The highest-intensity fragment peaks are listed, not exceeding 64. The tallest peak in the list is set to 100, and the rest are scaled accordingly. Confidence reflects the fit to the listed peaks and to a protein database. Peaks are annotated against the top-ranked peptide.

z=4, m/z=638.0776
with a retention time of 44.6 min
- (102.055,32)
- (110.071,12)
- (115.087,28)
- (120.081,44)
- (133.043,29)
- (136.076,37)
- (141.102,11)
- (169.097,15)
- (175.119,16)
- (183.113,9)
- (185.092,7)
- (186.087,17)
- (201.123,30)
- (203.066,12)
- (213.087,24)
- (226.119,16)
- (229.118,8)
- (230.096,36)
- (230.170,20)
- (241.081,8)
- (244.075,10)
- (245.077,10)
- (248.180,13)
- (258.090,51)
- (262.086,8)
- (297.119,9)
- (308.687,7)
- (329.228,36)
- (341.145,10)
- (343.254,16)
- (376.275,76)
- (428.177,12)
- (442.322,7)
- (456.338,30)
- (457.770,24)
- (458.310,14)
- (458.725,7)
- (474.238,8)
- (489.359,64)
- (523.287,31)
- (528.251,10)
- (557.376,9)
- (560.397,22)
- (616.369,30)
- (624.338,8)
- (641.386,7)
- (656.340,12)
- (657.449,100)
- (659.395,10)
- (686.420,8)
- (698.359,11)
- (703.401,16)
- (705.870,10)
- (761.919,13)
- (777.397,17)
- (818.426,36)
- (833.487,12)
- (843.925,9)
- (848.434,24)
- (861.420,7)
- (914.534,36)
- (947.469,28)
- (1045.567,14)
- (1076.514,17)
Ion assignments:
376.275 y1
489.359 y2
560.397 y3
657.449 y4
329.228 y4²⁺
914.534 y6
457.770 y6²⁺
343.254 b1
456.338 b2
616.369 b3
703.401 b4
818.426 b5
947.469 b6
1076.514 b7
141.102 internal PA-CO
169.097 internal PA
186.087 internal GQ
203.066 internal SD
230.096 internal PC(+57.02)-CO
244.075 internal C(+57.02)T-H2O
245.077 internal DE
258.090 internal PC(+57.02)
262.086 internal C(+57.02)T
102.055 immonium E
133.043 immonium C(cam)
230.170 tag ion
Possible sequences:
* (+229.16)-LLC(+57.02)SDEEGQC(+57.02)TLPC(+57.02)PALK(+229.16) 99%
Chemical formula: C102[13C]8H183N25[15N]2O35S3
Theoretical neutral mass: 2548.2741 Da
Intensity explained: 59%
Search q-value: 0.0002
Measured neutral mass: 2548.281 Da
Residues whose order the peaks leave open: G8-L12, P13-C14

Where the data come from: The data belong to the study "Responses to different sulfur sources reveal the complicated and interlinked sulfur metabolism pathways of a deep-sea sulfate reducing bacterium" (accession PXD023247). Species: Oceanidesulfovibrio marinus. Sample conditions: run type: fraction series; strain: CS1; material: cells. Proteins were subjected to digestion with trypsin. Acquired on Q Exactive Plus with HCD.